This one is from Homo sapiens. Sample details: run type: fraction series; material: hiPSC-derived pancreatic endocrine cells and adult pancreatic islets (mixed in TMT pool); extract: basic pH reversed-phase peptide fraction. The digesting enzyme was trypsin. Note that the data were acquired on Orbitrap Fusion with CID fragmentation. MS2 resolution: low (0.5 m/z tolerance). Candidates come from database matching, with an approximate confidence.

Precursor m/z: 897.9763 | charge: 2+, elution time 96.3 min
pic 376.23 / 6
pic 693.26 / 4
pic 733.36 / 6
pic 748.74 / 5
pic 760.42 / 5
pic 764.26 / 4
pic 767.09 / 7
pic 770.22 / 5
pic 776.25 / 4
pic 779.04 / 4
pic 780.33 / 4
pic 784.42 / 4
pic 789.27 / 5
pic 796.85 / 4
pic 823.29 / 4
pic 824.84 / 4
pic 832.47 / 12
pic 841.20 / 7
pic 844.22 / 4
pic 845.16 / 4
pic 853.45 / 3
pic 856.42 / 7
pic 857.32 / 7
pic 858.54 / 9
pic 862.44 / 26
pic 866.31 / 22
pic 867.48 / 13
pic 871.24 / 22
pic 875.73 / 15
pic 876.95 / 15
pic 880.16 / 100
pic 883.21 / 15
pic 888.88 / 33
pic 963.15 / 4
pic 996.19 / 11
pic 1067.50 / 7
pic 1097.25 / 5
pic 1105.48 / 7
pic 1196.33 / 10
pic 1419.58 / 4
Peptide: (+229.16)-C(+57.02)LTEVALC(+57.02)QDK(+229.16) (0.90)
Modifications: a TMT 6/10/11-plex tag on the N-terminus, carbamidomethylation on C1, carbamidomethylation on C8 and a TMT 6/10/11-plex tag on K11 | Monoisotopic mass: 1793.9421 Da | Error: -2.3 ppm | Explained intensity: 14% | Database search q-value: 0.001 | Source protein: Serine-protein kinase ATM (ATM, Q13315) | Position in protein: 458-468 | Species: Homo sapiens | Neutral mass: 1793.938 Da | Residues the ladder does not order: C1-E4, A6-D10
Labelled peaks: prec-H2O^2 = 888.88, b5 = 832.47, y1 = 376.23, b4 = 733.36, b10 = 1419.58